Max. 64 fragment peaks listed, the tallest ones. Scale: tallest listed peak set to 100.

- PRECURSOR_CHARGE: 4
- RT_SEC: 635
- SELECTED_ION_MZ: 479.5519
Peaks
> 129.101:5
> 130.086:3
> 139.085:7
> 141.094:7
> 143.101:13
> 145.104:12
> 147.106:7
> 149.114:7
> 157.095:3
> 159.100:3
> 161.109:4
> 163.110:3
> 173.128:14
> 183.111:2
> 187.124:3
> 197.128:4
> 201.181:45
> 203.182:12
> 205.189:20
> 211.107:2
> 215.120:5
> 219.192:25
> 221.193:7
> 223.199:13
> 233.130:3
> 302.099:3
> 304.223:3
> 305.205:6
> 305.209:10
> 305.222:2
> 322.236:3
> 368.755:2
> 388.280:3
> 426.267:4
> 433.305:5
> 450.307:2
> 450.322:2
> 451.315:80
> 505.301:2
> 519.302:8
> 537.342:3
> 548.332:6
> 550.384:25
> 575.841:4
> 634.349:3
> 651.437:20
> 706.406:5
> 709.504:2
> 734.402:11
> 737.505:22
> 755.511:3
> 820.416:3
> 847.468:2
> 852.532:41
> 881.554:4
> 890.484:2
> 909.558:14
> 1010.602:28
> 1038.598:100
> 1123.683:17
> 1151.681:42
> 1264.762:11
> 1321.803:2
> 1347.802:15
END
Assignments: 451.315 y1 +K(itraq8), 550.384 y2 +V, 651.437 y3 +T, 737.505 b1 +(itraq8)-K(itraq8), 852.532 b2 +N(deam), 909.558 b3 +G, 1038.598 b4 +E, 1151.681 b5 +I, 1264.762 b6 +L, 433.305 y1-H2O, 1347.802 b7-H2O, 709.504 a1, 881.554 a3, 1010.602 a4, 1123.683 a5, 302.099 int(N(deam)GE), 305.209 cleaved tag
Assignment: (itraq8)-K(itraq8)N(deam)GEILTVK(itraq8)
Probability correct: 0.99
Chemical formula: C65[13C]21H151N20[15N]3O24; From protein: Agglutinin (Ahy_B09g099017, A0A444XSM6); Species: Arachis hypogaea; Measured neutral mass: 1914.178 Da; Order not fixed by the main ion series: none

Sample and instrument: Sample organism: Arachis hypogaea. Sample conditions: run type: fraction series; material: shell; extract: high-pH reversed-phase peptide fraction; itraq channels: mixed treatment conditions. The digestion used trypsin. For these measurements the instrument was TripleTOF 5600.